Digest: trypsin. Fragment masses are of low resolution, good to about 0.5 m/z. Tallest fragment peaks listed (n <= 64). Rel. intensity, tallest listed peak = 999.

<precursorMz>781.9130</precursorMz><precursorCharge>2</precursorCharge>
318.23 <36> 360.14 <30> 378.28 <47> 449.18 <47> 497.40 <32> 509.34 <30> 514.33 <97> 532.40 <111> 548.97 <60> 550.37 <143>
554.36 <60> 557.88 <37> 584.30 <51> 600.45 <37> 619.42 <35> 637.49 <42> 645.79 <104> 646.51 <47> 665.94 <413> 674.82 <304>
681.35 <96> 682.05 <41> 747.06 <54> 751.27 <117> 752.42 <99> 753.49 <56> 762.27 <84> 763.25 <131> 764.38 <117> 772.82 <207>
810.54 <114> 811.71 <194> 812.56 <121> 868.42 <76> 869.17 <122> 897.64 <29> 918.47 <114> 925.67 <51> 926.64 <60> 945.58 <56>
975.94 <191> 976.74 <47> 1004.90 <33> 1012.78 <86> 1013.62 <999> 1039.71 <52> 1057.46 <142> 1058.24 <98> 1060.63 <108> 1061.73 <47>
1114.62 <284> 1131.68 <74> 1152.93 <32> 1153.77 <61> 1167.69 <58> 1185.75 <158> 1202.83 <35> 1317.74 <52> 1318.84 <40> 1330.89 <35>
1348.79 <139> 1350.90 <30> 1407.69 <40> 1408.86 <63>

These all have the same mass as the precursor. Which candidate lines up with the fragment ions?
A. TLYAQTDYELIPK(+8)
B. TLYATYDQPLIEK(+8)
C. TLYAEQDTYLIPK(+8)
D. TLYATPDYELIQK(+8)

TLYATPDYELIQK(+8), option D. Matching the b and y ions to the spectrum gives 8 for A, 10 for B, 8 for C and 14 for D.

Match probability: 0.99
Peaks accounted for:
509.34 → y4
1013.62 → y8
1114.62 → y9
557.88 → y9++
1185.75 → y10
1348.79 → y11
674.82 → y11++
449.18 → b4
550.37 → b5
1408.86 → b12
1330.89 → y11-H2O
665.94 → y11-H2O++
532.40 → b5-H2O
619.42 → a6
772.82 → parent-H2O++